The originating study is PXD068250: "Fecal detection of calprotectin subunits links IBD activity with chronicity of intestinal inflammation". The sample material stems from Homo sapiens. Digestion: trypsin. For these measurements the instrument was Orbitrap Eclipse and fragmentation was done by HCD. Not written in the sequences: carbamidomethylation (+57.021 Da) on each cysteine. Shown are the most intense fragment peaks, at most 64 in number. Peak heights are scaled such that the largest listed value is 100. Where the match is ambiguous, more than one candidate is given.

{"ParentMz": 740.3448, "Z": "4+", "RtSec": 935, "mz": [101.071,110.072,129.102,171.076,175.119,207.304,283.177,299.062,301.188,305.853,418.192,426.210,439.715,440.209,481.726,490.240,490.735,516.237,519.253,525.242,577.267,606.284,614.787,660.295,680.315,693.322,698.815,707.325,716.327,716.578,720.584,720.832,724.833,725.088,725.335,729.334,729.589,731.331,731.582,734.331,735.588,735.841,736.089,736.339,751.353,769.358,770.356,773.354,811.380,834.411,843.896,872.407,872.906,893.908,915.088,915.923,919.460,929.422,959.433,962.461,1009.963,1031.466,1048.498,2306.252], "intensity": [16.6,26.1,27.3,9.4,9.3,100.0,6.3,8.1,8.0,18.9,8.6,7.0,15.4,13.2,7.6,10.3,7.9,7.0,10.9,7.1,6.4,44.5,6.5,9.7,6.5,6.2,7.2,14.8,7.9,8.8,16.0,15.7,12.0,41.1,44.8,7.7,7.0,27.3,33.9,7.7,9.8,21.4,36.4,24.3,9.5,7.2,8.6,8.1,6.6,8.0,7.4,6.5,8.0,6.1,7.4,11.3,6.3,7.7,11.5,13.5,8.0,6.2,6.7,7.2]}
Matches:
* QSGTRHTQTSSGGQAASSHEQ(deam)ARSSAGER picked at isotope +1 [0.90]
PTMs: deamidation on Q21; Molecular formula: C113H185N45O49; Explained intensity: 37%; Cleavages seen: 9 of 28; Observed mass: 2957.350 Da (M+1 peak)
Fragment annotation: y1 = 175.119; y5 = 519.253; y6 = 606.284; y9 = 962.461; y18^2 = 893.908; y21^2 = 1031.466; b12^2 = 614.787; b14^2 = 707.325; b18^3 = 577.267; b7-17 = 751.353; b8-18^2 = 439.715; b8-17^2 = 440.209; b9-18^2 = 490.240; b9-17^2 = 490.735; b14-17^2 = 698.815; b15-17^2 = 734.331; b16-18^2 = 769.358; a1 = 101.071; parent-18^4 = 735.588; parent-17^4 = 735.841; int. TQTS = 418.192; imm(H) = 110.072; parent-17^4 13C = 736.089; parent-17^4 13C2 = 736.339